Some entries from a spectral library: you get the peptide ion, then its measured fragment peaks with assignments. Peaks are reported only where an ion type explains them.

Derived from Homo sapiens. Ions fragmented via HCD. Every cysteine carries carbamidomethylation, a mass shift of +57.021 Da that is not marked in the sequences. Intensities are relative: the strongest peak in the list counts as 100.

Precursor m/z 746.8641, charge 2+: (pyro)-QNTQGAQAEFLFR
101.0712 32 imm Q
120.0807 70 imm F
175.1185 76 y(1)
186.0875 7 internal QG
212.1025 19 internal TQ-H2O
226.0820 17 b(2)
230.1129 22 internal TQ
257.1243 7 internal QGA
305.1599 7 y(2)-NH3
309.1191 32 b(3)-H2O
322.1865 44 y(2)
326.1462 36 internal NTQ-H2O
327.1286 46 b(3)
344.1554 14 internal NTQ
435.2713 33 y(3)
437.1740 31 b(4)-H2O
438.1659 18 b(4)-NH3
455.1880 14 b(4)
494.2040 11 b(5)-H2O
495.1815 26 b(5)-NH3
512.2097 79 b(5)
582.3386 57 y(4)
583.2463 13 b(6)
892.4659 18 y(7)-H2O
910.4766 68 y(7)
981.5117 38 y(8)
1038.5355 100 y(9)
1149.5719 7 y(10)-NH3
Assignment confidence: 0.99

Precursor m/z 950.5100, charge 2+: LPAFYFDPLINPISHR
110.0717 2 imm H
120.0813 12 imm F
136.0762 3 imm Y
169.0971 14 internal PA
175.1193 6 y(1)
183.1487 5 a(2)
201.1231 19 internal IS
211.1441 13 b(2)
264.1707 3 b(3)-H2O
282.1813 13 b(3)
283.1425 3 internal FY-CO
311.1364 5 internal FY
316.1653 23 internal PAF
399.2089 5 y(3)
401.2535 11 a(4)
429.2505 12 b(4)
479.2292 16 internal PAFY
523.8124 5 y(9)^2
564.3187 7 a(5)
592.3136 6 b(5)
609.3426 20 y(5)
626.2981 5 internal PAFYF
723.3864 15 y(6)
741.3225 10 internal PAFYFD
836.4747 4 y(7)
854.4100 20 b(7)
893.9670 5 y(15)^2
1046.6117 100 y(9)
1161.6334 24 y(10)
1308.7003 36 y(11)
1471.7705 17 y(12)
1618.8293 5 y(13)
Assignment confidence: 0.99

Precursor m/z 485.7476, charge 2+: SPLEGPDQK
129.1027 15 y(1)-H2O
130.0867 5 y(1)-NH3
147.1133 8 y(1)
157.0976 61 a(2)
183.1497 23 internal PL-CO
185.0927 50 b(2)
211.1449 16 internal PL
213.0875 4 internal PD
215.1398 8 internal LE-CO
243.1348 6 internal LE
257.1617 25 y(2)-H2O
258.1451 46 y(2)-NH3
270.1093 7 internal GPD
275.1721 41 y(2)
280.1661 17 b(3)-H2O
298.1775 25 b(3)
340.1869 10 internal PLE
341.1459 4 internal PDQ
390.1983 5 y(3)
397.2114 4 internal PLEG
398.1660 11 internal GPDQ
399.1499 6 internal EGPD
399.2238 8 a(4)
409.2113 4 b(4)-H2O
427.2198 22 b(4)
433.2260 4 y(8)-H2O^2
442.2304 46 y(8)^2
466.2299 3 b(5)-H2O
476.7414 4 precursor-H2O^2
526.2651 4 y(5)-H2O
527.2520 4 y(5)-NH3
544.2741 100 y(5)
609.2891 15 internal PLEGPD
655.3051 27 y(6)-H2O
673.3168 75 y(6)
678.3117 4 b(7)-H2O
696.3208 12 b(7)
786.4004 67 y(7)
883.4576 4 y(8)
Assignment confidence: 0.99

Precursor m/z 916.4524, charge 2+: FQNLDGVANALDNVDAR
101.0713 7 imm Q
120.0811 77 imm F
175.1190 16 y(1)
200.1396 15 internal NL-CO
228.1346 15 internal NL
229.1182 3 internal LD
243.1090 9 internal QN
246.1563 42 y(2)
259.1077 12 b(2)-NH3
276.1345 62 b(2)
343.1601 5 internal NLD
356.1930 4 internal QNL
361.1830 13 y(3)
373.1522 7 b(3)-NH3
390.1774 37 b(3)
400.1826 3 internal NLDG
475.2675 6 a(4)
503.2607 7 b(4)
574.2952 27 y(5)
601.2617 4 b(5)-NH3
618.2902 7 b(5)
658.2834 4 b(6)-NH3
689.3216 22 y(6)
757.3525 7 b(7)-NH3
774.3787 6 b(7)
802.4070 20 y(7)
873.4427 22 y(8)
907.9432 4 precursor-NH3^2
970.4625 4 y(9)-NH3
987.4868 40 y(9)
1041.4955 7 y(10)-NH3
1058.5236 100 y(10)
1157.5940 11 y(11)
1197.5909 3 y(12)-NH3
1214.6143 50 y(12)
1312.6105 5 y(13)-NH3
1329.6417 54 y(13)
1442.7262 16 y(14)
1539.7417 4 y(15)-NH3
1556.7697 25 y(15)
Assignment confidence: 0.99